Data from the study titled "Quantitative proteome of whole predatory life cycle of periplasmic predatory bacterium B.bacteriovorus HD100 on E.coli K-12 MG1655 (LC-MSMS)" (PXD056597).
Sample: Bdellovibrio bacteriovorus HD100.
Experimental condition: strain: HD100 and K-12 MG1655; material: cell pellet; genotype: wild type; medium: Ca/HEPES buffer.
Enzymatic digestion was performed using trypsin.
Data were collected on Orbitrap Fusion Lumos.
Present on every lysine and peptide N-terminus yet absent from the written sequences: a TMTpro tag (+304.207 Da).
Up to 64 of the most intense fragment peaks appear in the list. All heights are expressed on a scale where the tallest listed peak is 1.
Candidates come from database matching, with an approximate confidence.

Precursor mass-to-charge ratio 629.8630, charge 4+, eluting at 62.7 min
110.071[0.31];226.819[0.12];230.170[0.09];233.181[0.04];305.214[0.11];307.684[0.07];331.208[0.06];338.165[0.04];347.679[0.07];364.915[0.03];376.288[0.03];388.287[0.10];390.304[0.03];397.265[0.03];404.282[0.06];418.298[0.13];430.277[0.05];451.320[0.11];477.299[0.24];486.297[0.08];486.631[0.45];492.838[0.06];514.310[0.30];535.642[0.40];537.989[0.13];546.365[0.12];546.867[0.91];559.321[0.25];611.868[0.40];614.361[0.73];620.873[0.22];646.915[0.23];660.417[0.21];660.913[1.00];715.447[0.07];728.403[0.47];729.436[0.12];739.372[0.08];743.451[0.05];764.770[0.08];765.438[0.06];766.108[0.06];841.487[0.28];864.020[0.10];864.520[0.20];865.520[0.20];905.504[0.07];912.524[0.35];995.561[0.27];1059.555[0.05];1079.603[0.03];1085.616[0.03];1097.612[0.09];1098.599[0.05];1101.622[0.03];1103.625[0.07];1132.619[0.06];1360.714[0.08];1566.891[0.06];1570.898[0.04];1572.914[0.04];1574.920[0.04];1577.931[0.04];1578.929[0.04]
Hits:
  LIEKPMHM[+15.9949]ALNPSVGVR (prob. 99%)
Modified residues: oxidation on M8
Molecular formula: C99[13C]14H192N26[15N]4O29S2
Species: Bdellovibrio bacteriovorus
Observed mass: 2515.423 Da
Peaks accounted for: y(3) at 331.208; y(4) at 430.277; y(6) at 614.361; y(6)²⁺ at 307.684; y(7) at 728.403; y(8) at 841.487; y(9) at 912.524; y(10) at 1059.555; b(1) at 418.298; b(3) at 660.417; b(4)²⁺ at 546.867; b(6)²⁺ at 660.913; b(7)²⁺ at 729.436; b(7)³⁺ at 486.631; b(8)³⁺ at 535.642; b(9)³⁺ at 559.321; y(10)-CH4SO at 995.561; y(11)-CH4SO at 1132.619; y(13)-CH4SO at 1360.714; a(1) at 390.304; imm H at 110.071; cleaved tag at 305.214